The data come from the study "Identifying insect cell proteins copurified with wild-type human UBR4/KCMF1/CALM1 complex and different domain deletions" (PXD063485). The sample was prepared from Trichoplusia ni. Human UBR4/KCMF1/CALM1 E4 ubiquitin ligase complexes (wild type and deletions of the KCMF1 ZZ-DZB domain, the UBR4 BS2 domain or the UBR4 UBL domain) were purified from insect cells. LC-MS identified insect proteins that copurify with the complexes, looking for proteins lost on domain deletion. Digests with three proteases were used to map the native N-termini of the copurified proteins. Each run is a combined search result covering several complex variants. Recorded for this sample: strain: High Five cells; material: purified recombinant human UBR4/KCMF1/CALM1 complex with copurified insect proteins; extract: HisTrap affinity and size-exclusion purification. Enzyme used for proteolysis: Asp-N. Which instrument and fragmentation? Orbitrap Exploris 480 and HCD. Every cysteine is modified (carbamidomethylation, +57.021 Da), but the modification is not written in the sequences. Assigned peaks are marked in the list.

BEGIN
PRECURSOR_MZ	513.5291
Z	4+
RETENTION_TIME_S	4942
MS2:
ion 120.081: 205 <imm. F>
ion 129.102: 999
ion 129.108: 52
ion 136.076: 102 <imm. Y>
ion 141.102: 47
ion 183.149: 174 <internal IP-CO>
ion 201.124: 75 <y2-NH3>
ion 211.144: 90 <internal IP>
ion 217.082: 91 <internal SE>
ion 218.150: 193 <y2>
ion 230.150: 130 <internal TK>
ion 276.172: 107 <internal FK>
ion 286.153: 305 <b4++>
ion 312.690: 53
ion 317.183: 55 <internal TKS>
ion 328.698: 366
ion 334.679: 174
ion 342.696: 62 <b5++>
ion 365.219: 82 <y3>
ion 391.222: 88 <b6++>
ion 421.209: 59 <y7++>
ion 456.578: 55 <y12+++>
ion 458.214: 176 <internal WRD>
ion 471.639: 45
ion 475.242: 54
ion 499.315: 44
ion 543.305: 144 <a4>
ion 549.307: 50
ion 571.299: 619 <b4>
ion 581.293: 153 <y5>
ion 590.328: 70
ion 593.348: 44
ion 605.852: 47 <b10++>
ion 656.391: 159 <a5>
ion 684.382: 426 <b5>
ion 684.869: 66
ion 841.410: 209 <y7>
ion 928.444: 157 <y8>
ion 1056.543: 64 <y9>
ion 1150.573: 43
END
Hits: {"LWRDIPLTKSPYSEFKA": "confident, 99%"}
Chemical formula: C97H147N23O26
Monoisotopic mass: 2050.0888 Da
Mass error: -0.7 ppm
Matched intensity: 66%
Bond coverage: 9 of 16
Taxon: Trichoplusia ni
Measured neutral mass: 2050.087 Da
Residues the ladder does not order: L1-D4, L7-T8, P11-Y12, S13-E14, K16-A17